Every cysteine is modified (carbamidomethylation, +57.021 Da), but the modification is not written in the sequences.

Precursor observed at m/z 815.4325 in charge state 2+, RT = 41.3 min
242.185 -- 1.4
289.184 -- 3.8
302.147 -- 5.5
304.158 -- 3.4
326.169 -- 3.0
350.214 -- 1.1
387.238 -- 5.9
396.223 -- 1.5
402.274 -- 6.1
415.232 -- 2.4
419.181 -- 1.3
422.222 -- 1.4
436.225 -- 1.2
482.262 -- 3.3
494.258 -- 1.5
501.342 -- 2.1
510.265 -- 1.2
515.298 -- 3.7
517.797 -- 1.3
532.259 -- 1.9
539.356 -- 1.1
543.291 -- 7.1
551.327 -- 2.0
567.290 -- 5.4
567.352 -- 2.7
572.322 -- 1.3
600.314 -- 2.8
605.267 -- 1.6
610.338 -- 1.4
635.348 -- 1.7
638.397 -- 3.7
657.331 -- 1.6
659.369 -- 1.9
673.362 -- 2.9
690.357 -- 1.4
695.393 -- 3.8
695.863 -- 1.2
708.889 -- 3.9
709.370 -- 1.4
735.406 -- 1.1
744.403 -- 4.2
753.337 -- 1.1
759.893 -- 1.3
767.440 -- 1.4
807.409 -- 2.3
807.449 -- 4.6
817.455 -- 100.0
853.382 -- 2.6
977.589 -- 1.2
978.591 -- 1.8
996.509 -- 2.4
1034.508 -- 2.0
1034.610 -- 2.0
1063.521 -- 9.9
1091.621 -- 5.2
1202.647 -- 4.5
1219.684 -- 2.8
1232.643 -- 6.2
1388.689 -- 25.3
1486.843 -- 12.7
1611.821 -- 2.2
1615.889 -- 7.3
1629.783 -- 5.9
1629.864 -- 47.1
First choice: LKPDLPITFWDER
Est. probability: 90%
Modifications: none
Formula: C77H116N18O21
Precursor mass error: -3.6 ppm
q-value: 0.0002
From protein: Putative pre-16S rRNA nuclease (CCNA_02521, B8GZJ7)
Measured neutral mass: 1628.850 Da
Order not fixed by the main ion series: L1-K2, P3-L5, P6-I7, T8-F9, E12-R13
Labelled peaks: 304.158: y_2; 419.181: y_3; 605.267: y_4; 853.382: y_6; 1063.521: y_8; 532.259: y_8²⁺; 1388.689: y_11; 242.185: b_2; 567.352: b_5; 539.356: a_5; 1629.864: precursor

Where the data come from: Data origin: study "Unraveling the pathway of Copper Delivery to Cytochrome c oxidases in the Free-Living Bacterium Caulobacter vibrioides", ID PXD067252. The origin of the sample is Caulobacter vibrioides NA1000. Sample details: strain: NA1000; material: whole cells. The proteins had been digested by trypsin. Source instrument: timsTOF Pro.